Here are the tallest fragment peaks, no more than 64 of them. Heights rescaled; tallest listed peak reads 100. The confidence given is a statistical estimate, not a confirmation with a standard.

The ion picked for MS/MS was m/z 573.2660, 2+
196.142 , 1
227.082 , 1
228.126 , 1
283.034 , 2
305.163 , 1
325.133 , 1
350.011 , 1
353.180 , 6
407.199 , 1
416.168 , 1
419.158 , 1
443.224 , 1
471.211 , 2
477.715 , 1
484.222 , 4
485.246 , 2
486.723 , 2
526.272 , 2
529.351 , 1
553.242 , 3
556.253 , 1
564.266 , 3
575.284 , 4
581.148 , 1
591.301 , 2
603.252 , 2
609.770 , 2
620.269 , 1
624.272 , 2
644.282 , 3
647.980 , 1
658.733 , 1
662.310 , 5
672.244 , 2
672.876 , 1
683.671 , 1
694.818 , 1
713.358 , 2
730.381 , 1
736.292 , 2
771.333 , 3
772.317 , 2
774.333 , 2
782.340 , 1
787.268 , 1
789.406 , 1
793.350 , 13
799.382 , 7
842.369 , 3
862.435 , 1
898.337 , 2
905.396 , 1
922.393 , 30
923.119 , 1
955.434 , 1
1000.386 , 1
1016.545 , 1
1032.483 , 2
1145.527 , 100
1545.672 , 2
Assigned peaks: none made
Candidate: unidentified
Observed mass: 1144.517 Da

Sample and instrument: The analysed material came from Mus musculus. Conditions of this sample: material: sperm from caudal epididymis; time: 8 weeks old; multiplexed genotypes: Tmem232 knockout and wild type. enzyme=trypsin. Instrument of acquisition: timsTOF Pro. Fragment peaks have been charge-reduced to 1+ wherever their charge could be determined.